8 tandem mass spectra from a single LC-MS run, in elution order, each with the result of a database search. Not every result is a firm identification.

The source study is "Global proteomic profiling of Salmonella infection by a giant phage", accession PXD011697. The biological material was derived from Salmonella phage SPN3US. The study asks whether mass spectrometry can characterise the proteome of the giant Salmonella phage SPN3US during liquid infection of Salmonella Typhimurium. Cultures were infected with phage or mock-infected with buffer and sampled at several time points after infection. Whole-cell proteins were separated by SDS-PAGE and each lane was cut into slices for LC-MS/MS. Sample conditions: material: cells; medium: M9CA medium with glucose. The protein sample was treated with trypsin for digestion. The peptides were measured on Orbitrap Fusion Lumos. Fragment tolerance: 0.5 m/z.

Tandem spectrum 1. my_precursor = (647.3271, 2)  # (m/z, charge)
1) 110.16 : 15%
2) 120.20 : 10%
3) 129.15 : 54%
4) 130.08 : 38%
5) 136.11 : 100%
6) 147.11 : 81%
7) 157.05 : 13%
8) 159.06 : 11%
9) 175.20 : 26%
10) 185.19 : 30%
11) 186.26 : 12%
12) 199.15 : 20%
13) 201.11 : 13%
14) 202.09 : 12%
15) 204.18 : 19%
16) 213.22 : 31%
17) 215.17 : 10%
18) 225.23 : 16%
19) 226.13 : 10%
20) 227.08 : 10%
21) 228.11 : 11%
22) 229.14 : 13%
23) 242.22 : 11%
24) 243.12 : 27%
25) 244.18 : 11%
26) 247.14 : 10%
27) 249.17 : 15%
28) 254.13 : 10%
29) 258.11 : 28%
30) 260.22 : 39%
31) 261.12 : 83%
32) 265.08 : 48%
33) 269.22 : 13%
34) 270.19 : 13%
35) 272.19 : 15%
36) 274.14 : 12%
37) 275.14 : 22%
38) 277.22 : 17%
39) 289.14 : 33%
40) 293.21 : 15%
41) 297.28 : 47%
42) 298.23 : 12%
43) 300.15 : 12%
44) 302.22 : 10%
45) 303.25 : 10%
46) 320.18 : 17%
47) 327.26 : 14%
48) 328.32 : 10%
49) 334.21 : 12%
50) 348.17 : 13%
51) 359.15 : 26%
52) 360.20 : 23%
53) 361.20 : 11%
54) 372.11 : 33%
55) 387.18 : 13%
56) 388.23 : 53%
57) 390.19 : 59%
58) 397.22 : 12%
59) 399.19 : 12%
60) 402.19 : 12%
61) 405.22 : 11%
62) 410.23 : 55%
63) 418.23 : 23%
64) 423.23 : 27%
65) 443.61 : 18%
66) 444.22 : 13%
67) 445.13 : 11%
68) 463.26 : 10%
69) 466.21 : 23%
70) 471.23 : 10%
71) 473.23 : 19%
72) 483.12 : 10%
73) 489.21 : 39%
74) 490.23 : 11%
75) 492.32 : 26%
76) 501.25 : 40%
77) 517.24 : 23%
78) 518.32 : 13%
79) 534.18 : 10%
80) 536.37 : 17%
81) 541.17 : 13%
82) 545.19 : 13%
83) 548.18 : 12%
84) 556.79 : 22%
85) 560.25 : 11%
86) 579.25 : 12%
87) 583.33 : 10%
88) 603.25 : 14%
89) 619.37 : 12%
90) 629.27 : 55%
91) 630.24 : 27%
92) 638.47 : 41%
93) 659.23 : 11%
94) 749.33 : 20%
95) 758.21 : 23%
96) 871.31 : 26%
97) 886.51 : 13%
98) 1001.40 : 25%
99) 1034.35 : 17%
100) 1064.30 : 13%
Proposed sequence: YEN(deam)HNVIYLK
Est. probability: 0.98
Calculated monoisotopic mass: 1292.6401 Da
Labelled peaks: [(110.16, "immonium H"), (129.15, "y_1-H2O"), (147.11, "y_1"), (242.22, "y_2-H2O"), (260.22, "y_2"), (265.08, "a_2"), (275.14, "b_2-H2O"), (293.21, "b_2"), (390.19, "b_3-H2O"), (405.22, "y_3-H2O"), (423.23, "y_3"), (501.25, "y_8++"), (517.24, "a_4"), (536.37, "y_4"), (545.19, "b_4"), (638.47, "parent-H2O++"), (659.23, "b_5"), (749.33, "y_6"), (758.21, "b_6"), (871.31, "b_7"), (886.51, "y_7"), (1001.40, "y_8"), (1034.35, "b_8")]

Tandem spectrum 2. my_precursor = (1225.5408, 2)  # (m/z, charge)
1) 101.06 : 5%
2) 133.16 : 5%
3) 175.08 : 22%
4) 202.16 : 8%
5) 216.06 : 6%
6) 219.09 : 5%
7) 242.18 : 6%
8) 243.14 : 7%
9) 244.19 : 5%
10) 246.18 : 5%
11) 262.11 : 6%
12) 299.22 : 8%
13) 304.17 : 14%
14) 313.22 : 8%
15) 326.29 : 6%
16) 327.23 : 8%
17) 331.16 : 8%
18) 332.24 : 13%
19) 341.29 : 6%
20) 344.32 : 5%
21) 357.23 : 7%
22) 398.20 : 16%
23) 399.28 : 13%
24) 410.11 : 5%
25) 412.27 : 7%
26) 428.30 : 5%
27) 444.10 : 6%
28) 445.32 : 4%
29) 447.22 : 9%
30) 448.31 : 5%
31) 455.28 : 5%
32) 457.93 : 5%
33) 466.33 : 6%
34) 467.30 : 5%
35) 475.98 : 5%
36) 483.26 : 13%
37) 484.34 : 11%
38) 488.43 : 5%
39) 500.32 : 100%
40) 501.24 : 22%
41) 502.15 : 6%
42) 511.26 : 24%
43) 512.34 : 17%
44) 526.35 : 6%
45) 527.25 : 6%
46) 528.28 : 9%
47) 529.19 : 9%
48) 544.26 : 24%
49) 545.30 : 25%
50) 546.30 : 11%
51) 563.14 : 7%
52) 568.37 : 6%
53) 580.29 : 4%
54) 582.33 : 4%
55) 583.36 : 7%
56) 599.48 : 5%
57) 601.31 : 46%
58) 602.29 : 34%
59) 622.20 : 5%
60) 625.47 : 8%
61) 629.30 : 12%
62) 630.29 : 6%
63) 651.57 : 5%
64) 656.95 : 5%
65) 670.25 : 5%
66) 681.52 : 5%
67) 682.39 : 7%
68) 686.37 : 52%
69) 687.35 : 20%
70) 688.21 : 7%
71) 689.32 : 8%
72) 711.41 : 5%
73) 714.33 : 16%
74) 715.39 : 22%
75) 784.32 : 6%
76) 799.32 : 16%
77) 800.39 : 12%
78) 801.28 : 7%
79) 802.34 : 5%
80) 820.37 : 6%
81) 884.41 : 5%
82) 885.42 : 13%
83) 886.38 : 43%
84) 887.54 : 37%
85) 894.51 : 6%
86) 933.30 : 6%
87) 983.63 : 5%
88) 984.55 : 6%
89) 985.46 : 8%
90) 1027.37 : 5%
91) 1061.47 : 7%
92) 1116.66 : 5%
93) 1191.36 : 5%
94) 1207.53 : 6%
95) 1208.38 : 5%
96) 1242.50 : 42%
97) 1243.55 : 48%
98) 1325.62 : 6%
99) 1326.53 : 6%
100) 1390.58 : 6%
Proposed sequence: SN(deam)QNTC(cam)INQM(ox)PC(cam)VSLGEPVER
Est. probability: 0.50
Runners-up: SNQ(deam)NTC(cam)INQM(ox)PC(cam)VSLGEPVER (0.35); SNQNTC(cam)IN(deam)QM(ox)PC(cam)VSLGEPVER (0.10)
Labelled peaks (top candidate): [(175.08, "y_1 or a_2"), (304.17, "y_2"), (313.22, "b_3-H2O"), (331.16, "b_3"), (483.26, "y_4-NH3"), (500.32, "y_4"), (501.24, "y_4 M+1"), (528.28, "b_5-H2O"), (629.30, "y_5"), (630.29, "y_5 M+1"), (686.37, "y_6"), (687.35, "y_6 M+1"), (689.32, "b_6-NH3"), (799.32, "y_7"), (886.38, "y_8"), (933.30, "b_8"), (985.46, "y_9"), (1061.47, "b_9"), (1191.36, "b_10-NH3"), (1242.50, "y_11")]

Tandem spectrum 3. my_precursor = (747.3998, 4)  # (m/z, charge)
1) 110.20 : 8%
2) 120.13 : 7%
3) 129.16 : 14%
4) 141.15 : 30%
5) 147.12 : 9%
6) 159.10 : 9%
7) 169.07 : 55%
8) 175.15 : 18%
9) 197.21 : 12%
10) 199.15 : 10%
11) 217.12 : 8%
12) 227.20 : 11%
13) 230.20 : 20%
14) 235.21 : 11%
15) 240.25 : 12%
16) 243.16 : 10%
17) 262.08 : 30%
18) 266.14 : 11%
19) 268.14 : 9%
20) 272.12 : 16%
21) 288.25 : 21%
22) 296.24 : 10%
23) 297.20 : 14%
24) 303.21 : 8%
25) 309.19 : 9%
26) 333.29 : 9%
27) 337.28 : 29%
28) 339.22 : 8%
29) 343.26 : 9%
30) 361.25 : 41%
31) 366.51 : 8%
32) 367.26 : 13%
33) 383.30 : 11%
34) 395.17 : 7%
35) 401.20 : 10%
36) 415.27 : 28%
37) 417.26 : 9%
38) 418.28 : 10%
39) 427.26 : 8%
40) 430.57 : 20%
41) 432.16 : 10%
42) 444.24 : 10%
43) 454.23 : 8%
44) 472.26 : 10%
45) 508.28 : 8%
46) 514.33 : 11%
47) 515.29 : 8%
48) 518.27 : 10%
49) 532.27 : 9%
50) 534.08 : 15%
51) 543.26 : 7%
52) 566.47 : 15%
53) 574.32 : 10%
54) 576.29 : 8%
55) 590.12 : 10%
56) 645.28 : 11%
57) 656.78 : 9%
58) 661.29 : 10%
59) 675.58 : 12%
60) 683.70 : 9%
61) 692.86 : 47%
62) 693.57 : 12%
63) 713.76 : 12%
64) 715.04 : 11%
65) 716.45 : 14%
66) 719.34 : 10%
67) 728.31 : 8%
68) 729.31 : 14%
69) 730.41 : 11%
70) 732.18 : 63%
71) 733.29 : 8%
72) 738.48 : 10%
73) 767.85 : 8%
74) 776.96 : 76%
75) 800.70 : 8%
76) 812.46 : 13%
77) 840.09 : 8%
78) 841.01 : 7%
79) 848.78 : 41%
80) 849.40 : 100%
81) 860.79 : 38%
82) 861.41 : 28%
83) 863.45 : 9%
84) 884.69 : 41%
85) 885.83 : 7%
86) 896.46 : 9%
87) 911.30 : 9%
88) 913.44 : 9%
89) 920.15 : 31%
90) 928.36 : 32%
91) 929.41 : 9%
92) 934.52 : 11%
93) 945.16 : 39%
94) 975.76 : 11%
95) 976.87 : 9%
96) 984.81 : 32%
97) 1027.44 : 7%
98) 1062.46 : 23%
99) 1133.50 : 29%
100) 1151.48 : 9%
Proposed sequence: FGQQEAAPVVAPAPAPAPEVQTK(cam)HFTLK
Est. probability: 0.55
Runners-up: FGQQEAAPVVAPAPAPAPE(cam)VQTKHFTLK (0.05)
Labelled peaks (top candidate): [(110.20, "immonium H"), (147.12, "y_1"), (361.25, "y_3"), (508.28, "y_4"), (590.12, "b_5"), (645.28, "y_5"), (661.29, "b_6"), (692.86, "y_11++"), (732.18, "b_7"), (733.29, "b_7 M+1"), (776.96, "y_13++"), (812.46, "y_14++ or y_6-H2O"), (860.79, "y_15++"), (896.46, "y_16++"), (913.44, "y_7-H2O"), (928.36, "b_9"), (929.41, "b_9 M+1"), (945.16, "y_17++"), (1027.44, "b_10")]

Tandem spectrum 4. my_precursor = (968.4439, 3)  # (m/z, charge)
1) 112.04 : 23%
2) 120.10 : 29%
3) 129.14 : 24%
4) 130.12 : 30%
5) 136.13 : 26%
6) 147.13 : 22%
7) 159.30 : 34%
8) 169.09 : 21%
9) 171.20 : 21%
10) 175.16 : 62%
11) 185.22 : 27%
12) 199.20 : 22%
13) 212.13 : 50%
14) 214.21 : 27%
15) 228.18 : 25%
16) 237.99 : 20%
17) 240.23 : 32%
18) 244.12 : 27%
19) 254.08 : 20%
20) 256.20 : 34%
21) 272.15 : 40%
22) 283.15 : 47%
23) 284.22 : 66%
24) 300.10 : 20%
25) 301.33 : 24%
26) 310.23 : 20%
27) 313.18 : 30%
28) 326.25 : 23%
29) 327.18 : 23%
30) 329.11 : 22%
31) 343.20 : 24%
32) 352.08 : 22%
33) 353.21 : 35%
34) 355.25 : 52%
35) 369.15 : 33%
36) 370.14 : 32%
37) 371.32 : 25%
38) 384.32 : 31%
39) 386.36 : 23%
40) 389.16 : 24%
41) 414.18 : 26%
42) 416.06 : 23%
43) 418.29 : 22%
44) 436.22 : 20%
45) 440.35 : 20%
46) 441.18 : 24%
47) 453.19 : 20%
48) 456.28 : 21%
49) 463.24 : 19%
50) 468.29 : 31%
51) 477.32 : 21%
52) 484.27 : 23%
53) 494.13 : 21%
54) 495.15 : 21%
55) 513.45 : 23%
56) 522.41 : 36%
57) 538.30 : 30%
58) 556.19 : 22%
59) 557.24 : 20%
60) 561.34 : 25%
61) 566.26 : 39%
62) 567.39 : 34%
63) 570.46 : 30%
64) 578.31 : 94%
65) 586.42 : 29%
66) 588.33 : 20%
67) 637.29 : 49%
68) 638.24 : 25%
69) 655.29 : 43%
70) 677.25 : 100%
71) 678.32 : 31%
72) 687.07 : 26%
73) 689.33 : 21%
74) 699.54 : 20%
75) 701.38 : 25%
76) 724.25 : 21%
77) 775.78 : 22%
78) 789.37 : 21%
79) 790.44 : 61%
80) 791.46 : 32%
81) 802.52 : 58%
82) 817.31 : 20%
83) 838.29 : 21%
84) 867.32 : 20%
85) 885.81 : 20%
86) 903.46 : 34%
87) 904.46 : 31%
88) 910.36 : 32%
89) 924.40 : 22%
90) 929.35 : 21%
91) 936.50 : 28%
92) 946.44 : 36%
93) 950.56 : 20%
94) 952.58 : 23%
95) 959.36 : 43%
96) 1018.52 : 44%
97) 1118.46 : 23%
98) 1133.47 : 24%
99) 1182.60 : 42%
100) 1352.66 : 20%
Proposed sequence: NGN(deam)GAGTVTTAPWAPNASTDDLIVC(cam)NER at M+1
Est. probability: 0.40
Runners-up: N(deam)GNGAGTVTTAPWAPNASTDDLIVC(cam)NER at M+1 (0.25); NGNGAGTVTTAPWAPN(deam)ASTDDLIVC(cam)NER at M+1 (0.20)
Labelled peaks (top candidate): [(159.30, "immonium W"), (175.16, "y_1"), (418.29, "y_3"), (556.19, "b_7-NH3"), (578.31, "y_4"), (655.29, "b_8-NH3"), (677.25, "y_5"), (678.32, "y_5 M+1"), (790.44, "y_6"), (802.52, "y_14++"), (903.46, "y_7"), (1018.52, "y_8"), (1133.47, "y_9")]

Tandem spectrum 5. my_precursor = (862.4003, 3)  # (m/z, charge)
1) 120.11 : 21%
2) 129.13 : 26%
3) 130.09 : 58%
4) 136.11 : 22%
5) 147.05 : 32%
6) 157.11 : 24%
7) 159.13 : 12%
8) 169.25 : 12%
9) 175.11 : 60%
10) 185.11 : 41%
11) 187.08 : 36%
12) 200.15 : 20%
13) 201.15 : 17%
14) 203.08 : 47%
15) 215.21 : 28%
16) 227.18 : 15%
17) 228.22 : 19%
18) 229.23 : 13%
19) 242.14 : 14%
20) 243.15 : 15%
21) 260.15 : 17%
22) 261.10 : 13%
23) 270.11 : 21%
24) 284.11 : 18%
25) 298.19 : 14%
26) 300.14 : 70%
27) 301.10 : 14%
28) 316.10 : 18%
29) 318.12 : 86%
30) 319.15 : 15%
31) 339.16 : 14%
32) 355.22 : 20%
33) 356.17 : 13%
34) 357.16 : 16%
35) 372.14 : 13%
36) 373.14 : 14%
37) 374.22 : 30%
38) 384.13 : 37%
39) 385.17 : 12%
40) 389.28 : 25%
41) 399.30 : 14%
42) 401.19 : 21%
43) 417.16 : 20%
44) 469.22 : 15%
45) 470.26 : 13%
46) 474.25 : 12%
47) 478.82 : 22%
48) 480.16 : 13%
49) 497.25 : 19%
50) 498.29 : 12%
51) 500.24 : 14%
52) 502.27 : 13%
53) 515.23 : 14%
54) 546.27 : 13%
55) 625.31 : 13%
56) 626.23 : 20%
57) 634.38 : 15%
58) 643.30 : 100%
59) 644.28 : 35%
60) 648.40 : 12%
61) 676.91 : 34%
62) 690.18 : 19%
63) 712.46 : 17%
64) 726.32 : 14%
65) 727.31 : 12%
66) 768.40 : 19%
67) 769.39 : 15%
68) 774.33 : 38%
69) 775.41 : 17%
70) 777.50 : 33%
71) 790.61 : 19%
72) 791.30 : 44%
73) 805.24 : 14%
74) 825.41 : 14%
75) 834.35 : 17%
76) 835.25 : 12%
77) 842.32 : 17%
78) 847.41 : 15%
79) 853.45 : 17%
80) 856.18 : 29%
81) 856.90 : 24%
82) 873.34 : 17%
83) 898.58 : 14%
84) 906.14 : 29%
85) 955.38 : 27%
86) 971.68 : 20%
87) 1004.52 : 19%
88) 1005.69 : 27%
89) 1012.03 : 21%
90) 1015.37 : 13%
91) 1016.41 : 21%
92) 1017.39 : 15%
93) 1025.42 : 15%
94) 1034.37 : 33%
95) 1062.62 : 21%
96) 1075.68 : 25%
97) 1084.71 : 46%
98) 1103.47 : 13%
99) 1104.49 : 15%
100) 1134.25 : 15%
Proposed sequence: MPYVWPETVSM(ox)RSYN(deam)PTTSGHK
Est. probability: 0.55
Runners-up: MPYVWPETVSM(ox)R(cit)SYNPTTSGHK (0.35)
Labelled peaks (top candidate): [(136.11, "immonium Y"), (147.05, "y_1"), (159.13, "immonium W"), (284.11, "y_2"), (774.33, "b_6"), (775.41, "b_6 M+1"), (791.30, "y_14++ or b_13++"), (842.32, "y_8"), (1004.52, "b_8"), (1103.47, "b_9")]

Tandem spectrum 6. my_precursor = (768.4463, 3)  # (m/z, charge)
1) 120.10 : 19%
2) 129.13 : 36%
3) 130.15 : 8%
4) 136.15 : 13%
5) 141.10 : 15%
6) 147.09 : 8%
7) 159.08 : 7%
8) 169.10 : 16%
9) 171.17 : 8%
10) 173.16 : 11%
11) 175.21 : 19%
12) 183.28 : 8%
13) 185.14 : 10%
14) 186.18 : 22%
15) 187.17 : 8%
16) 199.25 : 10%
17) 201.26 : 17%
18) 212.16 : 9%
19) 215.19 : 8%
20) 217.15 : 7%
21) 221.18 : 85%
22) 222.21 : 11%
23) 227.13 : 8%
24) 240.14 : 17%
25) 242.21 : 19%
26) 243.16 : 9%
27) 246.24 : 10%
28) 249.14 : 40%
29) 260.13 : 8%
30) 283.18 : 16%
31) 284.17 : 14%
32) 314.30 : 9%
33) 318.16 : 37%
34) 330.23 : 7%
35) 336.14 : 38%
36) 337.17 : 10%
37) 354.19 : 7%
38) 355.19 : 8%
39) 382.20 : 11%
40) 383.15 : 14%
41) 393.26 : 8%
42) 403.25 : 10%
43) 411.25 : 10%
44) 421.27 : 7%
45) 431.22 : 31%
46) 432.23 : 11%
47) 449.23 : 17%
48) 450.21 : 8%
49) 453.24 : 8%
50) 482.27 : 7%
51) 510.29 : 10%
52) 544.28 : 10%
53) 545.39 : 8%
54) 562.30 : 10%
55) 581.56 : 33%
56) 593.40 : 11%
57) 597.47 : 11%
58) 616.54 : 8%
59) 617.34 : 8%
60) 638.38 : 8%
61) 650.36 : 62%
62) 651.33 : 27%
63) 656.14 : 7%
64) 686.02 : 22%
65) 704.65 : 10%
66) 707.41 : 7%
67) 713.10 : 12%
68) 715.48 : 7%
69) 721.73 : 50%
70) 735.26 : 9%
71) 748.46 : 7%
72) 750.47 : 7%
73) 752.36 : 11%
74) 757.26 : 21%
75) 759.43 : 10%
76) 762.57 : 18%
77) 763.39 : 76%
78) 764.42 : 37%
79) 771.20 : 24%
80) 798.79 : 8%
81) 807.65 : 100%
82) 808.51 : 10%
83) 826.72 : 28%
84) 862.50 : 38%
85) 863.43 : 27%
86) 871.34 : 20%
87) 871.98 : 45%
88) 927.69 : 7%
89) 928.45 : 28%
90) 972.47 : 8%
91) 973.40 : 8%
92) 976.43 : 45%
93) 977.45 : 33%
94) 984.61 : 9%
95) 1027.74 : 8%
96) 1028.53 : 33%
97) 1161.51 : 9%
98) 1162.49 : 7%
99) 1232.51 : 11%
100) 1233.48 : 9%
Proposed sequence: TFSIIKPNAVAK(cam)NVIGSIFAR
Est. probability: 0.75
Labelled peaks: [(120.10, "immonium F"), (175.21, "y_1"), (221.18, "a_2"), (246.24, "y_2"), (249.14, "b_2"), (318.16, "b_3-H2O"), (336.14, "b_3"), (393.26, "y_3"), (421.27, "a_4"), (431.22, "b_4-H2O"), (432.23, "b_4-H2O M+1"), (449.23, "b_4"), (544.28, "b_5-H2O"), (562.30, "b_5"), (581.56, "y_10++"), (593.40, "y_5"), (617.34, "y_11++"), (650.36, "y_6"), (651.33, "y_6 M+1"), (721.73, "b_13++"), (759.43, "a_7 or y_14++"), (763.39, "y_7"), (764.42, "y_7 M+1"), (771.20, "b_14++"), (807.65, "y_15++"), (862.50, "y_8"), (863.43, "y_8 M+1"), (871.98, "y_16++"), (972.47, "b_9"), (976.43, "y_9"), (977.45, "y_9 M+1"), (984.61, "y_18++"), (1028.53, "y_19++")]

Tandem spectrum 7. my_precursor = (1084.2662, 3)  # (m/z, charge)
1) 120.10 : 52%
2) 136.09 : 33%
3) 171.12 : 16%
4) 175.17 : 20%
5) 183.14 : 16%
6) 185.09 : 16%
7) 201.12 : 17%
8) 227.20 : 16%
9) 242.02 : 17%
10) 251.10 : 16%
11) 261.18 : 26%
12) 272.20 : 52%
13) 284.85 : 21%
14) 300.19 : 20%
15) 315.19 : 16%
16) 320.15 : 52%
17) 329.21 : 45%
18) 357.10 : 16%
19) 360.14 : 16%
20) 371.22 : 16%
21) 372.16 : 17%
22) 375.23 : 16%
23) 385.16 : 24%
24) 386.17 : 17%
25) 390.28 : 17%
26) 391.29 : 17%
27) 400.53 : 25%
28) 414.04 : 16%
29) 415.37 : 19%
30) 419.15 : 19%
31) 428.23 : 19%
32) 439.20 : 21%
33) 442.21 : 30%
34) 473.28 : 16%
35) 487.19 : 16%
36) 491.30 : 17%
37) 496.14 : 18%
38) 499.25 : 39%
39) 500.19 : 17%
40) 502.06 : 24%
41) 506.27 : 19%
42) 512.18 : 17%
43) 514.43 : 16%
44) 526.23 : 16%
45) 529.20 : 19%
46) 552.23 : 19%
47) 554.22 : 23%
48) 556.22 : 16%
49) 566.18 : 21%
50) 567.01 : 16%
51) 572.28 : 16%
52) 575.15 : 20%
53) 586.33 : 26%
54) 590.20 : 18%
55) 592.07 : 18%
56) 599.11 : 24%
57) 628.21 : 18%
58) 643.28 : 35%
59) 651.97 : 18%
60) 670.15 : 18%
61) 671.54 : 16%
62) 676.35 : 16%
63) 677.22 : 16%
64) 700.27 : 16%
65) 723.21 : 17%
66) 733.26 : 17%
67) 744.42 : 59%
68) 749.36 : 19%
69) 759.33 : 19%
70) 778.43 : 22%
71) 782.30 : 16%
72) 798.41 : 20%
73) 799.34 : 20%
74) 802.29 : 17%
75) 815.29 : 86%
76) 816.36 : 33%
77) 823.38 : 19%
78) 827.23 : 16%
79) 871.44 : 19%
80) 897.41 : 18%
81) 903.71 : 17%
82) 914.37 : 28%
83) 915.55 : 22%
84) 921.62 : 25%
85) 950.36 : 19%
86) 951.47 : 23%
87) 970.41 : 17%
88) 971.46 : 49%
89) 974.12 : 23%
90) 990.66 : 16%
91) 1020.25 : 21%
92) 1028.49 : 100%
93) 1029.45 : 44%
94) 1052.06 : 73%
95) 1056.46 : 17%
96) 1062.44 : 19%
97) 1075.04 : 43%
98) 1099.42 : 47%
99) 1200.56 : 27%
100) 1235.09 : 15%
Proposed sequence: unassigned

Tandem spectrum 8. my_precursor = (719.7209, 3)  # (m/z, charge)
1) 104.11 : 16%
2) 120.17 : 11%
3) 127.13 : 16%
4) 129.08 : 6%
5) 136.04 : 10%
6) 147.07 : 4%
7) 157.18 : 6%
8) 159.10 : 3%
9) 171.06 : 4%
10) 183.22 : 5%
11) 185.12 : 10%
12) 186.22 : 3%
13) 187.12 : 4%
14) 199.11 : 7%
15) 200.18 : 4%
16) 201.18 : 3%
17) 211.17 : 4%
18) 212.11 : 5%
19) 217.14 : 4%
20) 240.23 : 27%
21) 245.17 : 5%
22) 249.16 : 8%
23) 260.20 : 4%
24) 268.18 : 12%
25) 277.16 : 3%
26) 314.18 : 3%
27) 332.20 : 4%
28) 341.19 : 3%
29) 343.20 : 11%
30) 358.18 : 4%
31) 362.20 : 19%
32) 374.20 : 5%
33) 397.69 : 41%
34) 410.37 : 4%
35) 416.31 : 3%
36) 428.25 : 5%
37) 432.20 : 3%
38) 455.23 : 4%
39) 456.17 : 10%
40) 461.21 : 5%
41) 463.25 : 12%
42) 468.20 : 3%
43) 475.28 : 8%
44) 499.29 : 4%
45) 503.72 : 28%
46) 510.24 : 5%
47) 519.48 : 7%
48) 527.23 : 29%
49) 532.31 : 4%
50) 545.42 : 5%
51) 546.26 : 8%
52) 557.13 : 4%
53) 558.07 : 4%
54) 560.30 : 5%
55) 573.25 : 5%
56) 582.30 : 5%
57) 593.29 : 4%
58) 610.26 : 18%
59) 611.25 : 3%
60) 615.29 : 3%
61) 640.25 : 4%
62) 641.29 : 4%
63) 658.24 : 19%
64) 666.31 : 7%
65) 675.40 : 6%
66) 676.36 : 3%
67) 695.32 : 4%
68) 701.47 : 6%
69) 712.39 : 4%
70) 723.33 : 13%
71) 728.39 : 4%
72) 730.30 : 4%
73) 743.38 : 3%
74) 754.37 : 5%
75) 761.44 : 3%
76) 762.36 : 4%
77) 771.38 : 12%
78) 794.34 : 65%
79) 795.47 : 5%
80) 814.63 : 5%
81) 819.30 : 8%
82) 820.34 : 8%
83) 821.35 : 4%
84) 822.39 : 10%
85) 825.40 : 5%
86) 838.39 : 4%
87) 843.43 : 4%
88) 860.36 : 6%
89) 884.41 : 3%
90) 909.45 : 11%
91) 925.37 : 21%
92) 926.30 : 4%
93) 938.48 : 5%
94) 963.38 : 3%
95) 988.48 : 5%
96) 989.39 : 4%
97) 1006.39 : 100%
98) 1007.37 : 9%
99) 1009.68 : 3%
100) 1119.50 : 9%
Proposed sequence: (cam)-PIPNMLAMLLPSFEATNLK
Est. probability: 0.70
Labelled peaks: [(104.11, "immonium M"), (120.17, "immonium F"), (127.13, "a_1"), (129.08, "y_1-H2O"), (147.07, "y_1"), (240.23, "b_4++ or a_2"), (260.20, "y_2"), (268.18, "b_2"), (362.20, "b_6++"), (374.20, "y_3"), (397.69, "b_7++"), (461.21, "b_4-H2O"), (463.25, "b_8++"), (475.28, "y_4"), (503.72, "y_9++"), (546.26, "y_5"), (560.30, "y_10++"), (610.26, "b_5"), (611.25, "b_5 M+1"), (658.24, "y_6-NH3"), (675.40, "y_6"), (676.36, "y_6 M+1"), (723.33, "b_6"), (794.34, "b_7"), (795.47, "b_7 M+1"), (822.39, "y_7"), (909.45, "y_8"), (925.37, "b_8"), (926.30, "b_8 M+1"), (1006.39, "y_9"), (1007.37, "y_9 M+1"), (1119.50, "y_10")]